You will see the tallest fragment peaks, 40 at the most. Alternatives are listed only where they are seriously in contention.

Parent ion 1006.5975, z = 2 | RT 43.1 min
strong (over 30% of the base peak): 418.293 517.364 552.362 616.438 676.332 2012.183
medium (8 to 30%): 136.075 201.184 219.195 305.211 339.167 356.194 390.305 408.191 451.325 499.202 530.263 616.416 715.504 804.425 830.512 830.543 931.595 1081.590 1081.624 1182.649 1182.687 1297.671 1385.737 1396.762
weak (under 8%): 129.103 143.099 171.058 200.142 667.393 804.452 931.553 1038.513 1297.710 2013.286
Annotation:
y1	451.325
y2	552.362
y3	667.393
y7	1081.624
y8	1182.649
y9	1297.710
y10	1396.762
b1	418.293
b2	517.364
b3	616.438
b4	715.504
b5	830.543
a1	390.305
prec	2012.183
int PGLFD	530.263
cleaved tag	305.211
Ranked matches:
1. (itraq8)-LVVVDTPGLFDTK(itraq8), probability 99%
Formula: C79[13C]14H154N20[15N]2O26
Calculated monoisotopic mass: 2011.1815 Da
Precursor error: -0.5 ppm
Share of listed intensity explained: 55%
Cleavages seen: 9 of 12
Source protein: AIG1-type G domain-containing protein (LOC123384081, A0ABI8AAK3)
Position in protein: 73-85
Protein's organism: Felis catus
Stretches of unproven order: P7-F10

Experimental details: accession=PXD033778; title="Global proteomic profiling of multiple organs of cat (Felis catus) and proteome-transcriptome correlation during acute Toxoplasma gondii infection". Source species: Felis catus. The sample: time: 7 days post-infection. The protease here was trypsin. The mass spectrometer used for acquisition was TripleTOF 5600.